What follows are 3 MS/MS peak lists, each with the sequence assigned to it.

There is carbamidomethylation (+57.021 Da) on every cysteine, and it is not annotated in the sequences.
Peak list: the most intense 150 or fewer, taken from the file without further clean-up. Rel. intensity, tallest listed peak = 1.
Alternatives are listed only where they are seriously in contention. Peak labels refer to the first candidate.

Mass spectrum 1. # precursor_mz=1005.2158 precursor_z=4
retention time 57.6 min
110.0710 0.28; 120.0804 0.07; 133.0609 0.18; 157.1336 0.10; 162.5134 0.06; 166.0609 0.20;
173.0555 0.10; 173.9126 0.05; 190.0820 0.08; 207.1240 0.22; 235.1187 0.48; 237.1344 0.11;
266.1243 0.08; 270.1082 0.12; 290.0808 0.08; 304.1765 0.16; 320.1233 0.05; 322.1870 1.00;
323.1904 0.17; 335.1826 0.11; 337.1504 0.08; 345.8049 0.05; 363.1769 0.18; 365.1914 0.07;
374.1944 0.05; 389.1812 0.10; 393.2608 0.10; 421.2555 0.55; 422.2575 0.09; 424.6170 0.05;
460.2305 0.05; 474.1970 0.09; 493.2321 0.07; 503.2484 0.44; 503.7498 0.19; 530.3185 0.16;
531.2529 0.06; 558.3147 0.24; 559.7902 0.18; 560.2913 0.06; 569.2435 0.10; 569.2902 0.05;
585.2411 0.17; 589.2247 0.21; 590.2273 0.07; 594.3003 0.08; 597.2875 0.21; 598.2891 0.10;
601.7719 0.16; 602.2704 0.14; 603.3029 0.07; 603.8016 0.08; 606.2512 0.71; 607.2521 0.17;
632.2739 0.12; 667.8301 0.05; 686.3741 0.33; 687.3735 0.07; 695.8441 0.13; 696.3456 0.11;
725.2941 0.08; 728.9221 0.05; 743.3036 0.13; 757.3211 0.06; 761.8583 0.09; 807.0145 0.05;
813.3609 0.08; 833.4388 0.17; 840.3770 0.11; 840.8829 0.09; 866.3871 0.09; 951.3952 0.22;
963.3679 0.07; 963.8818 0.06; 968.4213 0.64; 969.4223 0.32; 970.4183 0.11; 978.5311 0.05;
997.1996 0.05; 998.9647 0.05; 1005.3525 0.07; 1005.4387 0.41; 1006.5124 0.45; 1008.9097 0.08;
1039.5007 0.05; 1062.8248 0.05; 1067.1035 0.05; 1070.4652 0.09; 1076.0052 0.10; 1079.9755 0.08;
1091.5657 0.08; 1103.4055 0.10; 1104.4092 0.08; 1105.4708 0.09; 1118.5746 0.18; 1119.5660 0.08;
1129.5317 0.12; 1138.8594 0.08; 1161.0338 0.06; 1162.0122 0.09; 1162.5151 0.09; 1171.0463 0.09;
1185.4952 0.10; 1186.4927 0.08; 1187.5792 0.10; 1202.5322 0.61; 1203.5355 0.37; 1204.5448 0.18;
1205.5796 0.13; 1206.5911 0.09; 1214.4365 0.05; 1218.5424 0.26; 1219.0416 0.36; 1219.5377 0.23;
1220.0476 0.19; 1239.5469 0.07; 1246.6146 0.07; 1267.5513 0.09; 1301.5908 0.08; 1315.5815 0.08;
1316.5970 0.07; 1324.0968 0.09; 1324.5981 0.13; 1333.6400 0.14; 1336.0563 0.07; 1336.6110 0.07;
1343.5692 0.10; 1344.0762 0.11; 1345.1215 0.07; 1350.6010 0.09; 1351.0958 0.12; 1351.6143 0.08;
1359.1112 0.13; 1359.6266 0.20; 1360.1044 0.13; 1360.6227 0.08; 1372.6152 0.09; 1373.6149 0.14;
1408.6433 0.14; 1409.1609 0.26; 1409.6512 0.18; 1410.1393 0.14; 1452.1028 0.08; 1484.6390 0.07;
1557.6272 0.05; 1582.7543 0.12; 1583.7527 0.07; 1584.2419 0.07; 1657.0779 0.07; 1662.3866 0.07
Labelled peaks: 133.0609 y1+ +N, 190.0820 y2+ +G, 337.1504 y3+ +F, 606.2512 y6+ +PGD, 743.3036 y7+ +H, 968.4213 y9+ +PQ, 1105.4708 y10+ +H, 1202.5322 y11+ +P, 601.7719 y11++, 1301.5908 y12+ +V, 1372.6152 y13+ +A, 1582.7543 y15+ +PL, 998.9647 y18++ +HYN, 1076.0052 y20++ +GP, 322.1870 b3+ +AIH, 421.2555 b4+ +V, 558.3147 b5+ +H, 686.3741 b6+ +Q, 833.4388 b7+ +F, 503.2484 b9++ +GD, 1118.5746 b10+ +L, 559.7902 b10++, 1205.5796 b11+ +S, 603.3029 b11++, 1333.6400 b12+ +Q, 695.8441 b13++ +G, 840.3770 b15++ +CE, 1079.9755 b20++, 1218.5424 b22++ +YN, 1359.1112 b25++ +PLA, 1408.6433 b26++ +V, 173.0555 y2-NH3+, 320.1233 y3-NH3+, 589.2247 y6-NH3+, 725.2941 y7-H2O+, 951.3952 y9-NH3+, 1185.4952 y11-NH3+, 1161.0338 y22-H2O++, 304.1765 b3-H2O+, 335.1826 b6-NH3++, 1187.5792 b11-H2O+, 594.3003 b11-H2O++, 1350.6010 b25-NH3++, 157.1336 a2+, 393.2608 a4+, 530.3185 a5+, 207.1240 internal-PH-CO, 235.1187 internal-PH, 237.1344 internal-HV, 266.1243 internal-HQ, 270.1082 internal-PGD, 290.0808 internal-CE, 363.1769 internal-HPQ, 365.1914 internal-VHQ, 374.1944 internal-HVH, 460.2305 internal-PHPQ, 474.1970 internal-PGDFG, 597.2875 internal-PHPQH, 632.2739 internal-PQHPGD, 110.0710 immonium H, 120.0804 immonium F, 323.1904 b3+ M+1, 422.2575 b4+ M+1, 503.7498 b9++ M+1, 560.2913 b10++ M+1, 590.2273 y6-NH3+ M+1, 598.2891 internal-PHPQH M+1, 602.2704 y11++ M+1, 603.8016 b11++ M+1, 607.2521 y6+ M+1, 687.3735 b6+ M+1, 696.3456 b13++ M+1, 840.8829 b15++ M+1, 969.4223 y9+ M+1, 970.4183 y9+ M+2, 1186.4927 y11-NH3+ M+1, 1203.5355 y11+ M+1, 1204.5448 y11+ M+2, 1206.5911 b11+ M+1, 1219.0416 b22++ M+1, 1219.5377 b22++ M+2, 1220.0476 b22++ M+3, 1351.0958 b25-NH3++ M+1, 1373.6149 y13+ M+1, 1583.7527 y15+ M+1
Candidate peptides:
- AIHVHQFGDLSQGCESTGPHYNPLAVPHPQHPGDFGN (99%)
Calculated monoisotopic mass: 4016.8401 Da; Matched intensity: 70%; From protein: Extracellular superoxide dismutase [Cu-Zn] (SOD3, P08294); Taxon: Homo sapiens

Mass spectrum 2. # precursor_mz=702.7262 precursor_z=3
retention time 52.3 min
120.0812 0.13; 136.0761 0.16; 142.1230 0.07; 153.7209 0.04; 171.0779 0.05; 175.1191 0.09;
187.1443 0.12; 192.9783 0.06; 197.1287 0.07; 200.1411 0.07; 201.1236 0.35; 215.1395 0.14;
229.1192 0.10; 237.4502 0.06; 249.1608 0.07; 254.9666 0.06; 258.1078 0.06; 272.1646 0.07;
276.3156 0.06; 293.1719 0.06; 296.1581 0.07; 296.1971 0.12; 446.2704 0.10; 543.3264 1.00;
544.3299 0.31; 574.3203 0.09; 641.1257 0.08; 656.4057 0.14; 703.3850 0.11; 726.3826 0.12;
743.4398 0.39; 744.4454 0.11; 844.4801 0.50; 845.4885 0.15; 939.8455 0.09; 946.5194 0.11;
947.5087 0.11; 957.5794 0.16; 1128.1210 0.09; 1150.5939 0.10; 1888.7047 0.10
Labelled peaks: 175.1191 y1+ +R, 446.2704 y4+ +SAI, 543.3264 y5+ +P, 272.1646 y5++, 656.4057 y6+ +L, 743.4398 y7+ +S, 844.4801 y8+ +T, 957.5794 y9+ +L, 726.3826 y13++, 946.5194 y17++, 215.1395 b2+ +LT, 197.1287 b2-H2O+, 296.1971 b3-H2O+, 187.1443 a2+, 201.1236 internal-TV, 229.1192 internal-LD, 544.3299 y5+ M+1, 744.4454 y7+ M+1, 845.4885 y8+ M+1
Candidate peptides:
- LTVLDIHDNQLTSLPSAIR (99%)
Calculated monoisotopic mass: 2105.1481 Da; Matched intensity: 70%; From protein: Leucine-rich repeat-containing protein 40 (LRRC40, Q9H9A6); Taxon: Homo sapiens

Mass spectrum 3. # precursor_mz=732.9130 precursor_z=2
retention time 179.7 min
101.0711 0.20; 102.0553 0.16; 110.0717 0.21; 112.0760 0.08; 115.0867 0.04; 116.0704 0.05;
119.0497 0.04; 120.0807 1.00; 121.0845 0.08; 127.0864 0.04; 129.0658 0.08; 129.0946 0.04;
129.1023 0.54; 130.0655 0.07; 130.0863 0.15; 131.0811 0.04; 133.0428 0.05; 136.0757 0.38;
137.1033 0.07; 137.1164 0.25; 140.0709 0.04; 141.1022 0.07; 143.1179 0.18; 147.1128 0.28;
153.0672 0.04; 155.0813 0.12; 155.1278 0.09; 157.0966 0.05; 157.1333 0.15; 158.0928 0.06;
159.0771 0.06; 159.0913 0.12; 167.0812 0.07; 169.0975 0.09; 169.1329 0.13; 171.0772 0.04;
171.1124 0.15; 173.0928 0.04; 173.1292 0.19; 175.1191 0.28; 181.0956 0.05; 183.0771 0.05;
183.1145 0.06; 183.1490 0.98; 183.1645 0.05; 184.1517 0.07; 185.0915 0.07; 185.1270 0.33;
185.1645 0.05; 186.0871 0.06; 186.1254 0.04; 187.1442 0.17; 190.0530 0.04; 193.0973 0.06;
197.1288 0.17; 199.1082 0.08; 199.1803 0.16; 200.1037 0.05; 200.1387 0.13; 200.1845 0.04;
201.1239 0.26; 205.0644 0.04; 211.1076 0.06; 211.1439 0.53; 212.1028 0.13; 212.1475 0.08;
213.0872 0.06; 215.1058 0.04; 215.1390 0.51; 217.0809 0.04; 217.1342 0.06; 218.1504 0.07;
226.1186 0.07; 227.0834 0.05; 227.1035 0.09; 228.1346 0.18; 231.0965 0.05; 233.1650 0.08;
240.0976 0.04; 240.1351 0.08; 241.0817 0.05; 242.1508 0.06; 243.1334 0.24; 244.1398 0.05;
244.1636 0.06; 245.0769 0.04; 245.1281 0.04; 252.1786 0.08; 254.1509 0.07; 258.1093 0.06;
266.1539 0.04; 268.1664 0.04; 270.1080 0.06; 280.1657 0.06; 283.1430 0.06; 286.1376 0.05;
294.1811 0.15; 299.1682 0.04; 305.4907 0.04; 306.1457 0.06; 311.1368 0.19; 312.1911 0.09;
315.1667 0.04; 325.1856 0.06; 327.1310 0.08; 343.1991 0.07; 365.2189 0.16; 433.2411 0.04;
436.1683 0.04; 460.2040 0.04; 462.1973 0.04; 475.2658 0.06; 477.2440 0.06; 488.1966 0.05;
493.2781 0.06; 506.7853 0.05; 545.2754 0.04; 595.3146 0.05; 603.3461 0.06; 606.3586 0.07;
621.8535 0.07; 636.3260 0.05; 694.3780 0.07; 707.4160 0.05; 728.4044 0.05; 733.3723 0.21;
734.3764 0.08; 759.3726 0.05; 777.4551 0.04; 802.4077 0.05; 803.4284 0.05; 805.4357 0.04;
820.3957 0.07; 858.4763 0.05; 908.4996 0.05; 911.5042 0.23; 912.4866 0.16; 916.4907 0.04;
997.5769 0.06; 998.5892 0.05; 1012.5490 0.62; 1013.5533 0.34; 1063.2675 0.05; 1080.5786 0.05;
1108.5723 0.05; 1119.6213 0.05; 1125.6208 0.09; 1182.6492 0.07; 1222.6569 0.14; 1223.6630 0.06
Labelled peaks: 147.1128 y1+ +K, 218.1504 y2+ +A, 365.2189 y3+ +F, 493.2781 y4+ +Q, 606.3586 y5+ +L, 707.4160 y6+ +T, 911.5042 y8+ +GF, 1012.5490 y9+ +T, 506.7853 y9++, 1125.6208 y10+ +I, 243.1334 b2+ +IE, 129.1023 y1-H2O+, 130.0863 y1-NH3+, 200.1387 y2-H2O+, 201.1239 y2-NH3+, 475.2658 y4-H2O+, 215.1390 a2+, 312.1911 a3+, 306.1457 internal-TGF, 325.1856 internal-TLQ-H2O, 343.1991 internal-TLQ, 101.0711 immonium Q, 102.0553 immonium E, 120.0807 immonium F, 121.0845 immonium F M+1, 1013.5533 y9+ M+1
Candidate peptides:
- IEPITGFTLQFAK (99%)
Calculated monoisotopic mass: 1463.8024 Da; Matched intensity: 34%; From protein: Platelet glycoprotein 4 (CD36, P16671); Taxon: Homo sapiens

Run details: The sample comes from Homo sapiens. Dissociation method: HCD.